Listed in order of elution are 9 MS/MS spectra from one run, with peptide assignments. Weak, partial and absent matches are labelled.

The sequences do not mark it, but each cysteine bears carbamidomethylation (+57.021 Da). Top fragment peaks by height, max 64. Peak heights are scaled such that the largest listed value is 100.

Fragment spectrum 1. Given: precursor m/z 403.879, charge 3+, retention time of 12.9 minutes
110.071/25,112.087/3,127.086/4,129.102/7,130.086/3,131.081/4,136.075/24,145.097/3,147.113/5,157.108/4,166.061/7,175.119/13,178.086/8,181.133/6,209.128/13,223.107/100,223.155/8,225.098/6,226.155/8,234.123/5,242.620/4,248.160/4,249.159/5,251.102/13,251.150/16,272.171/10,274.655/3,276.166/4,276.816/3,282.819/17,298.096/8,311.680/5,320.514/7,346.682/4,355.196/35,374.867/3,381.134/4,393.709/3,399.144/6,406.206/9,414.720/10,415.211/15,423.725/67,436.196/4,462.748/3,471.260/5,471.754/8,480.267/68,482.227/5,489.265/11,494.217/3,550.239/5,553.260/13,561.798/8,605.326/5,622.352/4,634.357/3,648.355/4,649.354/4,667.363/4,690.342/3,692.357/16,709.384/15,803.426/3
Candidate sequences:
1. SYLHSGHRPR (99%)
Modified residues: none; Organism: Homo sapiens; Measured neutral mass: 1208.615 Da
Explained peaks:
110.071/25 <immonium H>,112.087/3 <immonium R-NH3>,127.086/4 <n/a>,129.102/7 <n/a>,130.086/3 <n/a>,131.081/4 <n/a>,136.075/24 <immonium Y>,145.097/3 <n/a>,147.113/5 <n/a>,157.108/4 <y1-H2O>,166.061/7 <n/a>,175.119/13 <y1>,178.086/8 <n/a>,181.133/6 <n/a>,209.128/13 <n/a>,223.107/100 <a2>,223.155/8 <LH-CO internal>,225.098/6 <HS internal>,226.155/8 <n/a>,234.123/5 <n/a>,242.620/4 <n/a>,248.160/4 <n/a>,249.159/5 <n/a>,251.102/13 <b2>,251.150/16 <LH internal>,272.171/10 <y2>,274.655/3 <y4-NH3++>,276.166/4 <n/a>,276.816/3 <n/a>,282.819/17 <y7+++>,298.096/8 <n/a>,311.680/5 <y5++>,320.514/7 <y8+++>,346.682/4 <y6-NH3++>,355.196/35 <y6++>,374.867/3 <y9+++>,381.134/4 <n/a>,393.709/3 <n/a>,399.144/6 <n/a>,406.206/9 <n/a>,414.720/10 <y7-H2O++>,415.211/15 <y7-NH3++>,423.725/67 <y7++>,436.196/4 <n/a>,462.748/3 <n/a>,471.260/5 <y8-H2O++>,471.754/8 <y8-NH3++>,480.267/68 <y8++>,482.227/5 <n/a>,489.265/11 <n/a>,494.217/3 <n/a>,550.239/5 <n/a>,553.260/13 <n/a>,561.798/8 <y9++>,605.326/5 <y5-NH3>,622.352/4 <y5>,634.357/3 <n/a>,648.355/4 <n/a>,649.354/4 <n/a>,667.363/4 <n/a>,690.342/3 <n/a>,692.357/16 <y6-NH3>,709.384/15 <y6>,803.426/3 <n/a>

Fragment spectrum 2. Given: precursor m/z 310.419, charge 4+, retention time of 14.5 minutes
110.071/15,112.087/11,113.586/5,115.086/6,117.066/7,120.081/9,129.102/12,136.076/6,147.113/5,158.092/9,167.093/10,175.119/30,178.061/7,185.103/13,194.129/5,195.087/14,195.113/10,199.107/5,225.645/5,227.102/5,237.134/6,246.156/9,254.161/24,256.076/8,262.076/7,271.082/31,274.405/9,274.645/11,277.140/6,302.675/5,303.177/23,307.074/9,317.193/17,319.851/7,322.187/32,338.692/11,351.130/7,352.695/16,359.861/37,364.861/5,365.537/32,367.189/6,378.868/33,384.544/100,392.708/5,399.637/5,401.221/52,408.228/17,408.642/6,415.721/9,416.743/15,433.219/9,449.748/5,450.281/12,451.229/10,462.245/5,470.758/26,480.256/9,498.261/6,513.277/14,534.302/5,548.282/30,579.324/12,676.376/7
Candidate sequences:
1. SGHRPRPEFR (99%)
Modified residues: none; Organism: Homo sapiens; Measured neutral mass: 1237.647 Da
Explained peaks:
110.071/15 <immonium H>,112.087/11 <immonium R-NH3>,113.586/5 <n/a>,115.086/6 <n/a>,117.066/7 <a2>,120.081/9 <immonium F>,129.102/12 <n/a>,136.076/6 <n/a>,147.113/5 <n/a>,158.092/9 <y1-NH3>,167.093/10 <GH-CO internal>,175.119/30 <y1>,178.061/7 <n/a>,185.103/13 <n/a>,194.129/5 <n/a>,195.087/14 <GH internal>,195.113/10 <n/a>,199.107/5 <PE-CO internal>,225.645/5 <n/a>,227.102/5 <PE internal>,237.134/6 <n/a>,246.156/9 <n/a>,254.161/24 <RP internal>,256.076/8 <n/a>,262.076/7 <n/a>,271.082/31 <n/a>,274.405/9 <y8++++>,274.645/11 <y4++>,277.140/6 <n/a>,302.675/5 <n/a>,303.177/23 <n/a>,307.074/9 <n/a>,317.193/17 <n/a>,319.851/7 <y7+++>,322.187/32 <y2>,338.692/11 <n/a>,351.130/7 <n/a>,352.695/16 <y5++>,359.861/37 <n/a>,364.861/5 <n/a>,365.537/32 <y8+++>,367.189/6 <n/a>,378.868/33 <n/a>,384.544/100 <y9+++>,392.708/5 <y6-NH3++>,399.637/5 <n/a>,401.221/52 <y6++>,408.228/17 <n/a>,408.642/6 <n/a>,415.721/9 <n/a>,416.743/15 <n/a>,433.219/9 <y3-H2O>,449.748/5 <n/a>,450.281/12 <n/a>,451.229/10 <y3>,462.245/5 <n/a>,470.758/26 <y7-NH3++>,480.256/9 <PRPE internal>,498.261/6 <n/a>,513.277/14 <n/a>,534.302/5 <n/a>,548.282/30 <y4>,579.324/12 <n/a>,676.376/7 <n/a>

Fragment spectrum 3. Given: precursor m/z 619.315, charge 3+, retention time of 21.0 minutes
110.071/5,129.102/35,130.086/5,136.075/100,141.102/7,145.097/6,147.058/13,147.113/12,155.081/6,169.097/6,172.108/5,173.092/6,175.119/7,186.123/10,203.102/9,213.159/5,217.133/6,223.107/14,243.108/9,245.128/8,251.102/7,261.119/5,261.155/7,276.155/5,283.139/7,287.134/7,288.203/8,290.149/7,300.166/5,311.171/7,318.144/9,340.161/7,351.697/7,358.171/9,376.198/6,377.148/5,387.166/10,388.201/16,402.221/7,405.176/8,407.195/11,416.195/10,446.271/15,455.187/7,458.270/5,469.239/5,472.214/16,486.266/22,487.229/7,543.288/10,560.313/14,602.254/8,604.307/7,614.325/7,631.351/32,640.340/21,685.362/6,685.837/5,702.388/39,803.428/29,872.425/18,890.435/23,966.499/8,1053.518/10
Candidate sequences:
1. KTGQAPGYSYTAANKNKG (90%)
Modified residues: none; Organism: Homo sapiens; Measured neutral mass: 1854.923 Da
Explained peaks:
110.071/5 <n/a>,129.102/35 <n/a>,130.086/5 <n/a>,136.075/100 <immonium Y>,141.102/7 <AP-CO internal>,145.097/6 <TA-CO internal>,147.058/13 <n/a>,147.113/12 <n/a>,155.081/6 <PG internal>,169.097/6 <AP internal>,172.108/5 <n/a>,173.092/6 <TA internal>,175.119/7 <n/a>,186.123/10 <y2-H2O>,203.102/9 <n/a>,213.159/5 <n/a>,217.133/6 <n/a>,223.107/14 <YS-CO internal>,243.108/9 <n/a>,245.128/8 <n/a>,251.102/7 <YS internal>,261.119/5 <n/a>,261.155/7 <n/a>,276.155/5 <n/a>,283.139/7 <n/a>,287.134/7 <TGQ internal>,288.203/8 <n/a>,290.149/7 <n/a>,300.166/5 <y3-H2O>,311.171/7 <n/a>,318.144/9 <PGY internal>,340.161/7 <n/a>,351.697/7 <y7++>,358.171/9 <TGQA internal>,376.198/6 <n/a>,377.148/5 <n/a>,387.166/10 <n/a>,388.201/16 <n/a>,402.221/7 <y8++>,405.176/8 <PGYS internal>,407.195/11 <YTAA internal>,416.195/10 <n/a>,446.271/15 <y4>,455.187/7 <n/a>,458.270/5 <a5>,469.239/5 <b5-NH3>,472.214/16 <n/a>,486.266/22 <b5>,487.229/7 <n/a>,543.288/10 <y5-NH3>,560.313/14 <y5>,602.254/8 <n/a>,604.307/7 <n/a>,614.325/7 <y6-NH3>,631.351/32 <y6>,640.340/21 <b7>,685.362/6 <y7-NH3>,685.837/5 <y13++>,702.388/39 <y7>,803.428/29 <y8>,872.425/18 <b9-H2O>,890.435/23 <b9>,966.499/8 <y9>,1053.518/10 <n/a>

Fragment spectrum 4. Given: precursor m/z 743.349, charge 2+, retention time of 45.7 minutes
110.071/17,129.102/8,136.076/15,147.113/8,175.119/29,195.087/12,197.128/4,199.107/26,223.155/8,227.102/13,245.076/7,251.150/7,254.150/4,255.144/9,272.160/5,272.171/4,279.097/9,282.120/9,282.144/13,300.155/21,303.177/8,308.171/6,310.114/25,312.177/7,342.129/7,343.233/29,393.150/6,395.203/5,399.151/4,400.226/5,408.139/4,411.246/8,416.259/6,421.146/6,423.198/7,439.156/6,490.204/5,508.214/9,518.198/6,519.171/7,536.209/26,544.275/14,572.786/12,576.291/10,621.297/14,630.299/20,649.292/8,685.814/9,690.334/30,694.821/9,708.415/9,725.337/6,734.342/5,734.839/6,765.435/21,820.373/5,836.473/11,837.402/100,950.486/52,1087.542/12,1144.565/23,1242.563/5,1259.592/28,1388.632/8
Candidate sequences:
1. PEN(+0.98)GHIFNCIQR (99%)
Modified residues: deamidation on N3; Organism: Homo sapiens; Measured neutral mass: 1484.683 Da
Explained peaks:
110.071/17 <immonium H>,129.102/8 <n/a>,136.076/15 <n/a>,147.113/8 <n/a>,175.119/29 <y1>,195.087/12 <GH internal>,197.128/4 <n/a>,199.107/26 <a2>,223.155/8 <HI-CO internal>,227.102/13 <b2>,245.076/7 <EN(+0.98) internal>,251.150/7 <HI internal>,254.150/4 <n/a>,255.144/9 <n/a>,272.160/5 <n/a>,272.171/4 <n/a>,279.097/9 <n/a>,282.120/9 <n/a>,282.144/13 <n/a>,300.155/21 <n/a>,303.177/8 <y2>,308.171/6 <GHI internal>,310.114/25 <N(+0.98)GH internal>,312.177/7 <n/a>,342.129/7 <b3>,343.233/29 <n/a>,393.150/6 <n/a>,395.203/5 <n/a>,399.151/4 <b4>,400.226/5 <n/a>,408.139/4 <n/a>,411.246/8 <n/a>,416.259/6 <y3>,421.146/6 <n/a>,423.198/7 <N(+0.98)GHI internal>,439.156/6 <EN(+0.98)GH internal>,490.204/5 <n/a>,508.214/9 <a5>,518.198/6 <b5-H2O>,519.171/7 <n/a>,536.209/26 <b5>,544.275/14 <y8++>,572.786/12 <y9++>,576.291/10 <y4>,621.297/14 <a6>,630.299/20 <y10++>,649.292/8 <b6>,685.814/9 <y11-H2O++>,690.334/30 <y5>,694.821/9 <y11++>,708.415/9 <n/a>,725.337/6 <n/a>,734.342/5 <parent-H2O++>,734.839/6 <parent-NH3++>,765.435/21 <n/a>,820.373/5 <y6-NH3>,836.473/11 <n/a>,837.402/100 <y6>,950.486/52 <y7>,1087.542/12 <y8>,1144.565/23 <y9>,1242.563/5 <y10-NH3>,1259.592/28 <y10>,1388.632/8 <y11>

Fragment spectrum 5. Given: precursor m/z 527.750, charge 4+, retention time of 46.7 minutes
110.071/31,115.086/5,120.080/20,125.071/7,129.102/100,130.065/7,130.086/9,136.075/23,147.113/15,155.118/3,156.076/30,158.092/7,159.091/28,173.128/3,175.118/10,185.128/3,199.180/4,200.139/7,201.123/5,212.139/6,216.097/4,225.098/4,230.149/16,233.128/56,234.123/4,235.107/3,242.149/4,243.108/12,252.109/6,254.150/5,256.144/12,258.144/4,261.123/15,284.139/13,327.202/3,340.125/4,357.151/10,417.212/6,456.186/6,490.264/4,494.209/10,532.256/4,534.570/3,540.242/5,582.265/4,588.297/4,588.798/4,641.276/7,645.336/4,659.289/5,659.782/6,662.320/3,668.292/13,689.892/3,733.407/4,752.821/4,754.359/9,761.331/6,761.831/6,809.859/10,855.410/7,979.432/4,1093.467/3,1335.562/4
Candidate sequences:
1. TKPYPWGDGNHTLFHNSH (99%)
Modified residues: none; Organism: Homo sapiens; Measured neutral mass: 2106.971 Da
Explained peaks:
110.071/31 <immonium H>,115.086/5 <n/a>,120.080/20 <immonium F>,125.071/7 <n/a>,129.102/100 <n/a>,130.065/7 <n/a>,130.086/9 <n/a>,136.075/23 <immonium Y>,147.113/15 <n/a>,155.118/3 <n/a>,156.076/30 <y1>,158.092/7 <n/a>,159.091/28 <immonium W>,173.128/3 <n/a>,175.118/10 <n/a>,185.128/3 <n/a>,199.180/4 <n/a>,200.139/7 <n/a>,201.123/5 <n/a>,212.139/6 <b2-H2O>,216.097/4 <n/a>,225.098/4 <y2-H2O>,230.149/16 <b2>,233.128/56 <PY-CO internal>,234.123/4 <n/a>,235.107/3 <n/a>,242.149/4 <n/a>,243.108/12 <y2>,252.109/6 <NH internal>,254.150/5 <n/a>,256.144/12 <PW-CO internal>,258.144/4 <n/a>,261.123/15 <PY internal>,284.139/13 <PW internal>,327.202/3 <b3>,340.125/4 <y3-NH3>,357.151/10 <y3>,417.212/6 <n/a>,456.186/6 <PWGD internal>,490.264/4 <b4>,494.209/10 <y4>,532.256/4 <n/a>,534.570/3 <n/a>,540.242/5 <y14+++>,582.265/4 <y10++>,588.297/4 <n/a>,588.798/4 <n/a>,641.276/7 <y5>,645.336/4 <n/a>,659.289/5 <y12-H2O++>,659.782/6 <y12-NH3++>,662.320/3 <n/a>,668.292/13 <y12++>,689.892/3 <n/a>,733.407/4 <n/a>,752.821/4 <y13-NH3++>,754.359/9 <y6>,761.331/6 <y13++>,761.831/6 <y13++ isotope>,809.859/10 <y14++>,855.410/7 <y7>,979.432/4 <n/a>,1093.467/3 <n/a>,1335.562/4 <n/a>

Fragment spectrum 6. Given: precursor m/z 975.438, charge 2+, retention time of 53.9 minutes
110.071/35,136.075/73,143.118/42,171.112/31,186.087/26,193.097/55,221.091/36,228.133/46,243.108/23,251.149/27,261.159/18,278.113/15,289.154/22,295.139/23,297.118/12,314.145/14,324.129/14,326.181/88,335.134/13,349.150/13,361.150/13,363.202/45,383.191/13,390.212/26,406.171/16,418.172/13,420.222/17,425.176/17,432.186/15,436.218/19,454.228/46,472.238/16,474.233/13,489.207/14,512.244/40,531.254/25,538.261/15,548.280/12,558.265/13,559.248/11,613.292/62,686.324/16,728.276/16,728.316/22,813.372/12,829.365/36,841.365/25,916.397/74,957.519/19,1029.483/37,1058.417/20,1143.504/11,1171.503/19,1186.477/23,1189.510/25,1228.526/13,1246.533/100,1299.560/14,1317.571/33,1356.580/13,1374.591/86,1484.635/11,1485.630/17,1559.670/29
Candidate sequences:
1. GIGYGQGAGCLSTDTGEHLG (99%)
Modified residues: only the fixed ones; Organism: Homo sapiens; Measured neutral mass: 1948.861 Da
Explained peaks:
110.071/35 <immonium H>,136.075/73 <immonium Y>,143.118/42 <a2>,171.112/31 <b2>,186.087/26 <GQ internal>,193.097/55 <GY-CO internal>,221.091/36 <GY internal>,228.133/46 <b3>,243.108/23 <GQG internal>,251.149/27 <HL internal>,261.159/18 <n/a>,278.113/15 <GYG internal>,289.154/22 <n/a>,295.139/23 <n/a>,297.118/12 <n/a>,314.145/14 <GQGA internal>,324.129/14 <GEH internal>,326.181/88 <y3>,335.134/13 <n/a>,349.150/13 <YGQ internal>,361.150/13 <CLS internal>,363.202/45 <n/a>,383.191/13 <n/a>,390.212/26 <n/a>,406.171/16 <GYGQ internal>,418.172/13 <GCLS internal>,420.222/17 <n/a>,425.176/17 <TGEH internal>,432.186/15 <n/a>,436.218/19 <n/a>,454.228/46 <n/a>,472.238/16 <n/a>,474.233/13 <n/a>,489.207/14 <n/a>,512.244/40 <y5>,531.254/25 <n/a>,538.261/15 <n/a>,548.280/12 <n/a>,558.265/13 <b6-H2O>,559.248/11 <b6-NH3>,613.292/62 <y6>,686.324/16 <b8-H2O>,728.276/16 <n/a>,728.316/22 <y7>,813.372/12 <n/a>,829.365/36 <y8>,841.365/25 <n/a>,916.397/74 <y9>,957.519/19 <n/a>,1029.483/37 <y10>,1058.417/20 <n/a>,1143.504/11 <n/a>,1171.503/19 <y11-H2O>,1186.477/23 <n/a>,1189.510/25 <y11>,1228.526/13 <y12-H2O>,1246.533/100 <y12>,1299.560/14 <y13-H2O>,1317.571/33 <y13>,1356.580/13 <y14-H2O>,1374.591/86 <y14>,1484.635/11 <y15-H2O>,1485.630/17 <y15-NH3>,1559.670/29 <y16>

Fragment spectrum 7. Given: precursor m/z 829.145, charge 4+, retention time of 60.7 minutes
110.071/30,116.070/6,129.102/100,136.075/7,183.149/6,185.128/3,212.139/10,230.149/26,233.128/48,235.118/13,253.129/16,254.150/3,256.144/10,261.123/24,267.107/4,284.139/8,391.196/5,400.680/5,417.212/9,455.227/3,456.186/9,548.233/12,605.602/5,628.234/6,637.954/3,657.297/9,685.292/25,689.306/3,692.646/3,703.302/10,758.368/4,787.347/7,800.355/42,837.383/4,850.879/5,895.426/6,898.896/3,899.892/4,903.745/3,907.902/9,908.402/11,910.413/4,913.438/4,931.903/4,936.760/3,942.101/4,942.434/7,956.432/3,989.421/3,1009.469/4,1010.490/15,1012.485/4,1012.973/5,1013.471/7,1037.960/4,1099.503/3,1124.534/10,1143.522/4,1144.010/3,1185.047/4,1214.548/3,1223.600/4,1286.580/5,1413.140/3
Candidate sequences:
1. TKPYPWGDGNHTLFHN(+0.98)SHVNPLPTGYEHP (40%)
2. TKPYPWGDGN(+0.98)HTLFHNSHVNPLPTGYEHP (35%)
3. TKPYPWGDGNHTLFHNSHVNPLPTGYEHP as its M+1 isotope (10%)
Organism: Homo sapiens; Measured neutral mass: 3312.551 Da
Explained peaks (best match):
110.071/30 <immonium H>,116.070/6 <y1>,129.102/100 <n/a>,136.075/7 <immonium Y>,183.149/6 <n/a>,185.128/3 <n/a>,212.139/10 <b2-H2O>,230.149/26 <b2>,233.128/48 <n/a>,235.118/13 <y2-H2O>,253.129/16 <y2>,254.150/3 <n/a>,256.144/10 <n/a>,261.123/24 <n/a>,267.107/4 <n/a>,284.139/8 <n/a>,391.196/5 <n/a>,400.680/5 <y7++>,417.212/9 <n/a>,455.227/3 <n/a>,456.186/9 <PWGD internal>,548.233/12 <PTGYE internal>,605.602/5 <n/a>,628.234/6 <n/a>,637.954/3 <n/a>,657.297/9 <n/a>,685.292/25 <y6-H2O>,689.306/3 <n/a>,692.646/3 <n/a>,703.302/10 <y6>,758.368/4 <n/a>,787.347/7 <n/a>,800.355/42 <y7>,837.383/4 <n/a>,850.879/5 <n/a>,895.426/6 <y8-H2O>,898.896/3 <n/a>,899.892/4 <n/a>,903.745/3 <n/a>,907.902/9 <n/a>,908.402/11 <n/a>,910.413/4 <n/a>,913.438/4 <y8>,931.903/4 <n/a>,936.760/3 <n/a>,942.101/4 <y25+++>,942.434/7 <y25+++ isotope>,956.432/3 <n/a>,989.421/3 <n/a>,1009.469/4 <n/a>,1010.490/15 <y9>,1012.485/4 <n/a>,1012.973/5 <n/a>,1013.471/7 <n/a>,1037.960/4 <n/a>,1099.503/3 <n/a>,1124.534/10 <y10>,1143.522/4 <b20-H2O++>,1144.010/3 <b20-NH3++>,1185.047/4 <y21++>,1214.548/3 <n/a>,1223.600/4 <y11>,1286.580/5 <n/a>,1413.140/3 <n/a>

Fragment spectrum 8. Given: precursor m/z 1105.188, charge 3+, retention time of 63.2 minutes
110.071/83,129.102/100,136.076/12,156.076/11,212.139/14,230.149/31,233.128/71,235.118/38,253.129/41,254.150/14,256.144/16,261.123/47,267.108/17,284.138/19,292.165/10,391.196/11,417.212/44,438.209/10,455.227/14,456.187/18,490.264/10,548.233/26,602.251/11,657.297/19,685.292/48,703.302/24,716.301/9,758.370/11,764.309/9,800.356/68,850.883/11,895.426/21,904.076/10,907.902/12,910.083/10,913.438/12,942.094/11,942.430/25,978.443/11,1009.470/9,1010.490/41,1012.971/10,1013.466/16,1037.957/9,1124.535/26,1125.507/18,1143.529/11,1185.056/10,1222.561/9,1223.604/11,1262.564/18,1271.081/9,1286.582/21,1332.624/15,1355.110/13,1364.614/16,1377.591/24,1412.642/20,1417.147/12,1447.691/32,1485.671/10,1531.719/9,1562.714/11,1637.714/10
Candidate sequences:
1. TKPYPWGDGNHTLFHN(+0.98)SHVNPLPTGYEHP (85%)
2. TKPYPWGDGN(+0.98)HTLFHNSHVNPLPTGYEHP (10%)
The site of the modification is ambiguous.
Modified residues: deamidation on N16; Organism: Homo sapiens; Measured neutral mass: 3312.542 Da
Explained peaks (best match):
110.071/83 <immonium H>,129.102/100 <n/a>,136.076/12 <immonium Y>,156.076/11 <n/a>,212.139/14 <b2-H2O>,230.149/31 <b2>,233.128/71 <PY-CO internal>,235.118/38 <y2-H2O>,253.129/41 <y2>,254.150/14 <n/a>,256.144/16 <PW-CO internal>,261.123/47 <PY internal>,267.108/17 <EH internal>,284.138/19 <PW internal>,292.165/10 <n/a>,391.196/11 <n/a>,417.212/44 <n/a>,438.209/10 <SHVN internal>,455.227/14 <n/a>,456.187/18 <PWGD internal>,490.264/10 <b4>,548.233/26 <PTGYE internal>,602.251/11 <y5>,657.297/19 <n/a>,685.292/48 <y6-H2O>,703.302/24 <y6>,716.301/9 <PYPWGD internal>,758.370/11 <n/a>,764.309/9 <n/a>,800.356/68 <y7>,850.883/11 <n/a>,895.426/21 <y8-H2O>,904.076/10 <n/a>,907.902/12 <n/a>,910.083/10 <n/a>,913.438/12 <y8>,942.094/11 <n/a>,942.430/25 <n/a>,978.443/11 <n/a>,1009.470/9 <n/a>,1010.490/41 <y9>,1012.971/10 <n/a>,1013.466/16 <n/a>,1037.957/9 <n/a>,1124.535/26 <y10>,1125.507/18 <n/a>,1143.529/11 <b20-H2O++>,1185.056/10 <y21++>,1222.561/9 <n/a>,1223.604/11 <y11>,1262.564/18 <y23-NH3++>,1271.081/9 <y23++>,1286.582/21 <n/a>,1332.624/15 <n/a>,1355.110/13 <y24-H2O++>,1364.614/16 <n/a>,1377.591/24 <n/a>,1412.642/20 <y25++>,1417.147/12 <n/a>,1447.691/32 <y13>,1485.671/10 <y26-NH3++>,1531.719/9 <n/a>,1562.714/11 <y14>,1637.714/10 <n/a>

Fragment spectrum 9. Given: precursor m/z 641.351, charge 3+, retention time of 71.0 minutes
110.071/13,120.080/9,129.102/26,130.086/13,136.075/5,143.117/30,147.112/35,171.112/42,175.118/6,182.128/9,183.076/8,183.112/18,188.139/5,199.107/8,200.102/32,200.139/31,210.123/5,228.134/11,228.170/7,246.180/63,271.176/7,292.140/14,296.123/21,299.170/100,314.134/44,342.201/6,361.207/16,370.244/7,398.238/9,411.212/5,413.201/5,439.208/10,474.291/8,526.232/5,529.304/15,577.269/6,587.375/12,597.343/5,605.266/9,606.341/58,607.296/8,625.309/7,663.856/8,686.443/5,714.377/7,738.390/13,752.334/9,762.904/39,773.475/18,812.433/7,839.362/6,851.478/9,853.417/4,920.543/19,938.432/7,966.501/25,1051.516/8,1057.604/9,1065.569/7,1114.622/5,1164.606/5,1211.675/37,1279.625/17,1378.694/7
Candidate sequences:
1. VAQVPTDPGHFSVLLDVK (99%)
Modified residues: none; Organism: Homo sapiens; Measured neutral mass: 1921.031 Da
Explained peaks:
110.071/13 <immonium H>,120.080/9 <immonium F>,129.102/26 <y1-H2O>,130.086/13 <y1-NH3>,136.075/5 <n/a>,143.117/30 <a2>,147.112/35 <y1>,171.112/42 <b2>,175.118/6 <n/a>,182.128/9 <n/a>,183.076/8 <n/a>,183.112/18 <n/a>,188.139/5 <n/a>,199.107/8 <PT internal>,200.102/32 <AQ internal>,200.139/31 <QV-CO internal>,210.123/5 <n/a>,228.134/11 <QV internal>,228.170/7 <y2-H2O>,246.180/63 <y2>,271.176/7 <a3>,292.140/14 <PGH internal>,296.123/21 <PTD-H2O internal>,299.170/100 <b3>,314.134/44 <PTD internal>,342.201/6 <LLD internal>,361.207/16 <y3>,370.244/7 <a4>,398.238/9 <b4>,411.212/5 <n/a>,413.201/5 <VPTD internal>,439.208/10 <PGHF internal>,474.291/8 <y4>,526.232/5 <n/a>,529.304/15 <y9++>,577.269/6 <n/a>,587.375/12 <y5>,597.343/5 <n/a>,605.266/9 <PTDPGH internal>,606.341/58 <y11++>,607.296/8 <n/a>,625.309/7 <PGHFSV internal>,663.856/8 <y12++>,686.443/5 <y6>,714.377/7 <y13++>,738.390/13 <n/a>,752.334/9 <n/a>,762.904/39 <y14++>,773.475/18 <y7>,812.433/7 <y15++>,839.362/6 <n/a>,851.478/9 <n/a>,853.417/4 <n/a>,920.543/19 <y8>,938.432/7 <n/a>,966.501/25 <n/a>,1051.516/8 <n/a>,1057.604/9 <y9>,1065.569/7 <n/a>,1114.622/5 <y10>,1164.606/5 <n/a>,1211.675/37 <y11>,1279.625/17 <n/a>,1378.694/7 <n/a>

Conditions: Sample: Homo sapiens. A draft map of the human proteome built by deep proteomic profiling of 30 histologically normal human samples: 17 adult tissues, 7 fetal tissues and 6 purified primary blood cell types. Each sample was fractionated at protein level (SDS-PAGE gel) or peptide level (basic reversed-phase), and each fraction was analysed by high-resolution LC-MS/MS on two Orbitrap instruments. MS/MS fragmentation: HCD.